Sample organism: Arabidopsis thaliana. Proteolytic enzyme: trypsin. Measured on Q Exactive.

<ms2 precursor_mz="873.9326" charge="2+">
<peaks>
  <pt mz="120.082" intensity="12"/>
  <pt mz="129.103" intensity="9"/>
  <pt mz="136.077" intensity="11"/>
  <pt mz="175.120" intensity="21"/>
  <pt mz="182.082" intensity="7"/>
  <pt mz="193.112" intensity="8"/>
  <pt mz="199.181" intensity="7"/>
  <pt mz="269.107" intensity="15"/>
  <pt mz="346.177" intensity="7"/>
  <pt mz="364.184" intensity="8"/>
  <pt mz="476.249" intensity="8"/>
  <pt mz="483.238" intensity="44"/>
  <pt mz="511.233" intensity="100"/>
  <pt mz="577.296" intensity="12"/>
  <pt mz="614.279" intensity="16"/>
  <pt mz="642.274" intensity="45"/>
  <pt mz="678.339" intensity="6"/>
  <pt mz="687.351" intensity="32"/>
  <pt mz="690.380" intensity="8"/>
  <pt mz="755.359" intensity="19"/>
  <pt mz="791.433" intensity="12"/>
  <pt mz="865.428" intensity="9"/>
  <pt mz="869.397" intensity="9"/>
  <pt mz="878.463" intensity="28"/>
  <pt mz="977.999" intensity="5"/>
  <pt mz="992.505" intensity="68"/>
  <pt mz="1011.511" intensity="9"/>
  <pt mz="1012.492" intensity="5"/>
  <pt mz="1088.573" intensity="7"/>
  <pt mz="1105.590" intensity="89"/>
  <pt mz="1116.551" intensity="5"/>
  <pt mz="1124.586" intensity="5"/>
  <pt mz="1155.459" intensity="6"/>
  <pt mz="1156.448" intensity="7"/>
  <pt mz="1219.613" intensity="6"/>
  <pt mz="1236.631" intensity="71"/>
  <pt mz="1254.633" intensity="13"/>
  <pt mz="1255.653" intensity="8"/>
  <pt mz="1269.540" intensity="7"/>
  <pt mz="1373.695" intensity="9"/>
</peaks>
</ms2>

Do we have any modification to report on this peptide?
Yes, it bears cyclisation to pyroglutamate on the N-terminus.

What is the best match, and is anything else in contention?
(-17.03)-QYVHMLNSTLTATER [0.99]

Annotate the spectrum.
136.077 imm Y, 175.120 y(1), 269.107 int. HM, 346.177 a(3), 476.249 y(4), 483.238 a(4), 511.233 b(4), 577.296 y(5), 614.279 a(5), 642.274 b(5), 678.339 y(12)-H2O++, 687.351 y(12)++, 690.380 y(6), 755.359 b(6), 791.433 y(7), 869.397 b(7), 878.463 y(8), 992.505 y(9), 1088.573 y(10)-NH3, 1105.590 y(10), 1219.613 y(11)-NH3, 1236.631 y(11), 1373.695 y(12)

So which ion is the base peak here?
The annotation at m/z 511.233 is b(4), which stands for the first 4 residues (QYVH), charge 1+.